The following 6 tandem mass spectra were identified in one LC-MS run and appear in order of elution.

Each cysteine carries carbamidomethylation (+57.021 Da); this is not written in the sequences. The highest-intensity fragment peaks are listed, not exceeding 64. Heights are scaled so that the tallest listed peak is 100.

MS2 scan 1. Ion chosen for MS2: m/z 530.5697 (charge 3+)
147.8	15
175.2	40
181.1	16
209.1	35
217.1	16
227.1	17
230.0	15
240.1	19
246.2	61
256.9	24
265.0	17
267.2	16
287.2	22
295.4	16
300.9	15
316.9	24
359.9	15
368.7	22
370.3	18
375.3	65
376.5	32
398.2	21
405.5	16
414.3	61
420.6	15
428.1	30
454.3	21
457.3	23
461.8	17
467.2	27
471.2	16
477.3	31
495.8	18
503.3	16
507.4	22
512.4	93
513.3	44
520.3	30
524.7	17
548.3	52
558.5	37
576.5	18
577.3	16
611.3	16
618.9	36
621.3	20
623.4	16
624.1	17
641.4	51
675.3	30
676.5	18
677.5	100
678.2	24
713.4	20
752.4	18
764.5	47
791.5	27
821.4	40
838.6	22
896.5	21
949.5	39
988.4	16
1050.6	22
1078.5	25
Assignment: FRDEESGQEHEAR (confidence 0.99)
Mods: none | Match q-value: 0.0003 | Taxon: Deinococcus radiodurans
What each peak is:
147.8	15	n/a
175.2	40	y1
181.1	16	n/a
209.1	35	n/a
217.1	16	n/a
227.1	17	n/a
230.0	15	n/a
240.1	19	n/a
246.2	61	y2
256.9	24	y4^2+
265.0	17	n/a
267.2	16	n/a
287.2	22	n/a
295.4	16	n/a
300.9	15	n/a
316.9	24	n/a
359.9	15	n/a
368.7	22	n/a
370.3	18	n/a
375.3	65	y3
376.5	32	n/a
398.2	21	n/a
405.5	16	n/a
414.3	61	n/a
420.6	15	n/a
428.1	30	n/a
454.3	21	n/a
457.3	23	y8^2+
461.8	17	n/a
467.2	27	n/a
471.2	16	n/a
477.3	31	n/a
495.8	18	n/a
503.3	16	n/a
507.4	22	n/a
512.4	93	y4
513.3	44	n/a
520.3	30	n/a
524.7	17	p-H2O^3+
548.3	52	b4
558.5	37	n/a
576.5	18	n/a
577.3	16	n/a
611.3	16	n/a
618.9	36	n/a
621.3	20	n/a
623.4	16	y5-H2O
624.1	17	n/a
641.4	51	y5
675.3	30	n/a
676.5	18	n/a
677.5	100	b5
678.2	24	n/a
713.4	20	n/a
752.4	18	y6-NH3
764.5	47	b6
791.5	27	n/a
821.4	40	b7
838.6	22	n/a
896.5	21	y8-NH3
949.5	39	b8
988.4	16	n/a
1050.6	22	n/a
1078.5	25	b9

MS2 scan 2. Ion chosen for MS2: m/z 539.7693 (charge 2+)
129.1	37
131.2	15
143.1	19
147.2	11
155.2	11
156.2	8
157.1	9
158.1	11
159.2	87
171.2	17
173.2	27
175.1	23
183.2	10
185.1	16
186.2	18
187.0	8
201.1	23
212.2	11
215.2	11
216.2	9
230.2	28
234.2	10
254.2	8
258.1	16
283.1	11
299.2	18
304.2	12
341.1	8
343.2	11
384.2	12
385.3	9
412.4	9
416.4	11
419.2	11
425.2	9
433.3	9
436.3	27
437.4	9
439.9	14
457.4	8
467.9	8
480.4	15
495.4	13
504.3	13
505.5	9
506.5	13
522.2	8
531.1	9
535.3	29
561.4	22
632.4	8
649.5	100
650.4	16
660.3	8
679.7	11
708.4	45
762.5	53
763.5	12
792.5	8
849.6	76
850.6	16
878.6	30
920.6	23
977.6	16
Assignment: TGASINVCTR (confidence 0.99)
Mods: only the fixed ones | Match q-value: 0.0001 | Taxon: Deinococcus radiodurans
What each peak is:
129.1	37	n/a
131.2	15	a2
143.1	19	n/a
147.2	11	n/a
155.2	11	n/a
156.2	8	n/a
157.1	9	y1-H2O
158.1	11	n/a
159.2	87	b2
171.2	17	n/a
173.2	27	n/a
175.1	23	y1
183.2	10	n/a
185.1	16	n/a
186.2	18	n/a
187.0	8	n/a
201.1	23	n/a
212.2	11	b3-H2O
215.2	11	n/a
216.2	9	n/a
230.2	28	b3
234.2	10	n/a
254.2	8	n/a
258.1	16	n/a
283.1	11	n/a
299.2	18	b4-H2O
304.2	12	n/a
341.1	8	n/a
343.2	11	n/a
384.2	12	n/a
385.3	9	n/a
412.4	9	b5-H2O
416.4	11	n/a
419.2	11	y3-NH3
425.2	9	n/a
433.3	9	n/a
436.3	27	y3
437.4	9	y3 M+1
439.9	14	n/a
457.4	8	n/a
467.9	8	n/a
480.4	15	n/a
495.4	13	n/a
504.3	13	n/a
505.5	9	n/a
506.5	13	n/a
522.2	8	n/a
531.1	9	p-H2O^2+
535.3	29	y4
561.4	22	n/a
632.4	8	n/a
649.5	100	y5
650.4	16	y5 M+1
660.3	8	n/a
679.7	11	n/a
708.4	45	n/a
762.5	53	y6
763.5	12	y6 M+1
792.5	8	n/a
849.6	76	y7
850.6	16	y7 M+1
878.6	30	n/a
920.6	23	y8
977.6	16	y9

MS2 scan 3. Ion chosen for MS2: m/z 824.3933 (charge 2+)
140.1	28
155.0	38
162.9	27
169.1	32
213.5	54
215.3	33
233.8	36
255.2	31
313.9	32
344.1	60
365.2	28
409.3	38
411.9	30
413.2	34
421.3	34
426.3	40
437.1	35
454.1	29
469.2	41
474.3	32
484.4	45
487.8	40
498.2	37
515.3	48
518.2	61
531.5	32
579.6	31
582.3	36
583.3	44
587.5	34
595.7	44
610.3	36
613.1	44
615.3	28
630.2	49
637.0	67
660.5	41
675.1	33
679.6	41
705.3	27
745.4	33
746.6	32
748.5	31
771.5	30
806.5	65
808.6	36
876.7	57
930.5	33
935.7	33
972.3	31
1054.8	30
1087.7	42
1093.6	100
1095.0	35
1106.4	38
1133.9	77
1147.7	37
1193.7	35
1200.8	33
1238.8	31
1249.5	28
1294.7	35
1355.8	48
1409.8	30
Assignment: YEQLTHMDVVEQR (confidence 0.90)
Mods: none | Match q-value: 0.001 | Taxon: Deinococcus radiodurans
What each peak is:
140.1	28	n/a
155.0	38	n/a
162.9	27	n/a
169.1	32	n/a
213.5	54	n/a
215.3	33	n/a
233.8	36	n/a
255.2	31	n/a
313.9	32	n/a
344.1	60	n/a
365.2	28	n/a
409.3	38	n/a
411.9	30	n/a
413.2	34	n/a
421.3	34	b3
426.3	40	n/a
437.1	35	n/a
454.1	29	n/a
469.2	41	n/a
474.3	32	n/a
484.4	45	n/a
487.8	40	n/a
498.2	37	n/a
515.3	48	n/a
518.2	61	n/a
531.5	32	y4
579.6	31	n/a
582.3	36	n/a
583.3	44	n/a
587.5	34	n/a
595.7	44	n/a
610.3	36	n/a
613.1	44	n/a
615.3	28	n/a
630.2	49	n/a
637.0	67	n/a
660.5	41	n/a
675.1	33	n/a
679.6	41	n/a
705.3	27	n/a
745.4	33	y6
746.6	32	n/a
748.5	31	n/a
771.5	30	n/a
806.5	65	n/a
808.6	36	n/a
876.7	57	y7
930.5	33	n/a
935.7	33	n/a
972.3	31	n/a
1054.8	30	n/a
1087.7	42	n/a
1093.6	100	n/a
1095.0	35	n/a
1106.4	38	n/a
1133.9	77	n/a
1147.7	37	n/a
1193.7	35	n/a
1200.8	33	n/a
1238.8	31	n/a
1249.5	28	n/a
1294.7	35	n/a
1355.8	48	y11
1409.8	30	n/a

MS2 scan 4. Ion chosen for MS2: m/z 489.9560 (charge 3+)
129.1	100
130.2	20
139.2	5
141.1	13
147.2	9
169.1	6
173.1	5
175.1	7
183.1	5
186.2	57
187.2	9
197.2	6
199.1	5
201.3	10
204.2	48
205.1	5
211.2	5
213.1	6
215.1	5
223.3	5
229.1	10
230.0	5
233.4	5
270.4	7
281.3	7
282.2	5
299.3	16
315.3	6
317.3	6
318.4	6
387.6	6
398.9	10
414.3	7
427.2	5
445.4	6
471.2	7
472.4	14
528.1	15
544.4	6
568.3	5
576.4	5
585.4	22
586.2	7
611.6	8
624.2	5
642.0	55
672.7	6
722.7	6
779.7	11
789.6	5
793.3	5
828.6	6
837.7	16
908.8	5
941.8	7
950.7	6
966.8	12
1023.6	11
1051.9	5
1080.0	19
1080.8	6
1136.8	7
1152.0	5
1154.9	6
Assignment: GKIDLIRPELEGK (confidence 0.99)
Mods: none | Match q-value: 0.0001 | Taxon: Deinococcus radiodurans
What each peak is:
129.1	100	y1-H2O
130.2	20	n/a
139.2	5	n/a
141.1	13	n/a
147.2	9	y1
169.1	6	n/a
173.1	5	n/a
175.1	7	n/a
183.1	5	n/a
186.2	57	b2
187.2	9	n/a
197.2	6	n/a
199.1	5	n/a
201.3	10	n/a
204.2	48	y2
205.1	5	n/a
211.2	5	n/a
213.1	6	n/a
215.1	5	n/a
223.3	5	n/a
229.1	10	n/a
230.0	5	n/a
233.4	5	n/a
270.4	7	n/a
281.3	7	b3-H2O
282.2	5	n/a
299.3	16	b3
315.3	6	y3-H2O
317.3	6	n/a
318.4	6	n/a
387.6	6	n/a
398.9	10	b7^2+
414.3	7	b4
427.2	5	n/a
445.4	6	n/a
471.2	7	n/a
472.4	14	n/a
528.1	15	y9^2+
544.4	6	n/a
568.3	5	n/a
576.4	5	n/a
585.4	22	y10^2+
586.2	7	n/a
611.6	8	n/a
624.2	5	n/a
642.0	55	y11^2+
672.7	6	n/a
722.7	6	n/a
779.7	11	n/a
789.6	5	n/a
793.3	5	n/a
828.6	6	y7
837.7	16	n/a
908.8	5	n/a
941.8	7	y8
950.7	6	n/a
966.8	12	n/a
1023.6	11	n/a
1051.9	5	n/a
1080.0	19	n/a
1080.8	6	n/a
1136.8	7	n/a
1152.0	5	n/a
1154.9	6	n/a

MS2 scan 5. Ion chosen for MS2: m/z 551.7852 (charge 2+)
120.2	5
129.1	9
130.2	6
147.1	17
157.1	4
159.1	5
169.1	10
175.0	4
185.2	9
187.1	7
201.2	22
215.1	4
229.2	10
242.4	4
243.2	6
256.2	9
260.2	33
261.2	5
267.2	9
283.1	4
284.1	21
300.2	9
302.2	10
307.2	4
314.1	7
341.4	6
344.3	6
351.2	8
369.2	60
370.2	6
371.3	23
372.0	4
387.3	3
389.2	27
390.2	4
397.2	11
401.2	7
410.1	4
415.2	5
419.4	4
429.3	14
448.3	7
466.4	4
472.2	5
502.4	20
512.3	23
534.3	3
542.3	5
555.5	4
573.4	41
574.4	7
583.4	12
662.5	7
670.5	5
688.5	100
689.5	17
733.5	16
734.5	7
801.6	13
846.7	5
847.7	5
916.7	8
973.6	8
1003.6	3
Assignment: EGDIDAIELK (confidence 0.99)
Mods: none | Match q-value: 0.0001 | Taxon: Deinococcus radiodurans
What each peak is:
120.2	5	n/a
129.1	9	y1-H2O
130.2	6	n/a
147.1	17	y1
157.1	4	n/a
159.1	5	a2
169.1	10	b2-H2O
175.0	4	n/a
185.2	9	n/a
187.1	7	b2
201.2	22	n/a
215.1	4	n/a
229.2	10	n/a
242.4	4	n/a
243.2	6	y2-NH3
256.2	9	n/a
260.2	33	y2
261.2	5	n/a
267.2	9	n/a
283.1	4	n/a
284.1	21	b3-H2O
300.2	9	n/a
302.2	10	b3
307.2	4	n/a
314.1	7	n/a
341.4	6	n/a
344.3	6	n/a
351.2	8	n/a
369.2	60	n/a
370.2	6	n/a
371.3	23	y3-H2O
372.0	4	n/a
387.3	3	a4
389.2	27	y3
390.2	4	y3 M+1
397.2	11	b4-H2O
401.2	7	n/a
410.1	4	n/a
415.2	5	b4
419.4	4	n/a
429.3	14	n/a
448.3	7	n/a
466.4	4	n/a
472.2	5	n/a
502.4	20	y4
512.3	23	b5-H2O
534.3	3	n/a
542.3	5	n/a
555.5	4	n/a
573.4	41	y5
574.4	7	y5 M+1
583.4	12	b6-H2O
662.5	7	n/a
670.5	5	y6-H2O
688.5	100	y6
689.5	17	y6 M+1
733.5	16	n/a
734.5	7	n/a
801.6	13	y7
846.7	5	n/a
847.7	5	n/a
916.7	8	n/a
973.6	8	y9
1003.6	3	n/a

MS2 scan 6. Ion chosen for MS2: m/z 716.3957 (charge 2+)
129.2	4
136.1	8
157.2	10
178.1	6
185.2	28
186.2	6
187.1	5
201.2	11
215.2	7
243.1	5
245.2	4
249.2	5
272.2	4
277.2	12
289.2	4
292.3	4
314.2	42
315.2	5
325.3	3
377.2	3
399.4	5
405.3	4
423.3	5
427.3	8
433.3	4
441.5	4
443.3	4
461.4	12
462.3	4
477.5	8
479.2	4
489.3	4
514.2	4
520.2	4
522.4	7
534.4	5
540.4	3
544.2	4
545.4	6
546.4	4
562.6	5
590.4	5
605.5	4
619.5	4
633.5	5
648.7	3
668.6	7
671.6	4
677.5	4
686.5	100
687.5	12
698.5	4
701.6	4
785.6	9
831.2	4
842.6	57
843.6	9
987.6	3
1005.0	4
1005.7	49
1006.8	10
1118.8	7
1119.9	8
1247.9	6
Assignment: IAELYGVPQGGTVK (confidence 0.99)
Mods: none | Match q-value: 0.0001 | Taxon: Deinococcus radiodurans
What each peak is:
129.2	4	y1-H2O
136.1	8	imm(Y)
157.2	10	a2
178.1	6	n/a
185.2	28	b2
186.2	6	n/a
187.1	5	n/a
201.2	11	n/a
215.2	7	n/a
243.1	5	n/a
245.2	4	n/a
249.2	5	n/a
272.2	4	n/a
277.2	12	n/a
289.2	4	n/a
292.3	4	n/a
314.2	42	b3
315.2	5	n/a
325.3	3	n/a
377.2	3	n/a
399.4	5	a4
405.3	4	n/a
423.3	5	n/a
427.3	8	b4
433.3	4	n/a
441.5	4	n/a
443.3	4	y5-H2O
461.4	12	y5
462.3	4	y5 M+1
477.5	8	n/a
479.2	4	n/a
489.3	4	n/a
514.2	4	n/a
520.2	4	n/a
522.4	7	n/a
534.4	5	n/a
540.4	3	n/a
544.2	4	n/a
545.4	6	n/a
546.4	4	n/a
562.6	5	n/a
590.4	5	b5
605.5	4	n/a
619.5	4	a6
633.5	5	n/a
648.7	3	n/a
668.6	7	y7-H2O
671.6	4	n/a
677.5	4	n/a
686.5	100	y7
687.5	12	y7 M+1
698.5	4	n/a
701.6	4	n/a
785.6	9	y8
831.2	4	n/a
842.6	57	y9
843.6	9	n/a
987.6	3	y10-H2O
1005.0	4	n/a
1005.7	49	y10
1006.8	10	y10 M+1
1118.8	7	y11
1119.9	8	n/a
1247.9	6	y12

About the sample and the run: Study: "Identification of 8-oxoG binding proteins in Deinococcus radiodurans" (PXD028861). The sample was prepared from Deinococcus radiodurans R1 = ATCC 13939 = DSM 20539. Sample details: strain: R1 (ATCC 13939); material: whole-cell lysate; genotype: wild type; treatment: 8-oxoG-modified RNA bait; medium: TGY; time: harvested at OD600 0.8; extract: RNA affinity pull-down eluate. Protease: trypsin. Fragmentation type: HCD. MS2 resolution: low (0.5 m/z tolerance).